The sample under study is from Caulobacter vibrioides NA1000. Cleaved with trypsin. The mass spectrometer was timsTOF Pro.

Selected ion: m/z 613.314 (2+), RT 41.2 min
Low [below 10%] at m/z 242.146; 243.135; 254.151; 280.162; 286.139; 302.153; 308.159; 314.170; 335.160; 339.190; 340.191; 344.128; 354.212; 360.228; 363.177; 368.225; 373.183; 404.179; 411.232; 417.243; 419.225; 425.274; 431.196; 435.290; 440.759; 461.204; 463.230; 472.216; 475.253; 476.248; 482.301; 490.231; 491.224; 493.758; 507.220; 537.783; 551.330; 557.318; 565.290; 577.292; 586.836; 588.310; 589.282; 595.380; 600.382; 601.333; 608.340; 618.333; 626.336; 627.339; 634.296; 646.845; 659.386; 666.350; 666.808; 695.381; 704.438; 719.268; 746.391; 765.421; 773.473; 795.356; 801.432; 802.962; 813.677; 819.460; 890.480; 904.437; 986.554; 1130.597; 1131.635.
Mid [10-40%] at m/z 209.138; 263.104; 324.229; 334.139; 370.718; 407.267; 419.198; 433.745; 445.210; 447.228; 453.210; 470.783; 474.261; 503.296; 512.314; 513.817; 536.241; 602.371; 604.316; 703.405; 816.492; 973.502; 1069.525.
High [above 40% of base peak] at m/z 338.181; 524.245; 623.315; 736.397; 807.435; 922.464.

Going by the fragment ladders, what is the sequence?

Precursor m/z 613.314 at 2+ works out to 1224.613 Da neutral mass.

y ions: C-terminus first, starting mass water plus a proton (19.018):
y2 338.181: +319.163 = a gap (could be R + Y, in either order)
y3 453.210: +115.029 = D
y4 524.245: +71.035 = A
y5 623.315: +99.070 = V
y6 736.397: +113.082 = L/I
y7 807.435: +71.038 = A
y8 922.464: +115.029 = D
y9 1069.525: +147.061 = F
Spacing between the final y ion and MH+: 156.10 = a gap (could be R, or G + V, in either order)

Reading from the N-terminal end, the b series starts at a proton (1.007):
b? 419.198: +418.191 = an open gap
b? 490.231: +71.033 = A

Result: [156.10]FDALVAD[319.163], incomplete where a mass is shown. Each L may be isoleucine.

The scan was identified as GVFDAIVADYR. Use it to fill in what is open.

- GV: calculated 156.090, observed 156.10
- YR: calculated 319.164, observed 319.163
The whole peptide comes to 1224.614 Da, against 1224.613 measured.

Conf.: high, 99%
Ions assigned: 338.181 [y2] | 453.210 [y3] | 524.245 [y4] | 623.315 [y5] | 736.397 [y6] | 807.435 [y7] | 922.464 [y8] | 1069.525 [y9] | 419.198 [b4] | 490.231 [b5] | 507.220 [y4-NH3] | 472.216 [b5-H2O] | 604.316 [prec-H2O²⁺] | 263.104 [int FD] | 286.139 [int VAD] | 334.139 [int FDA]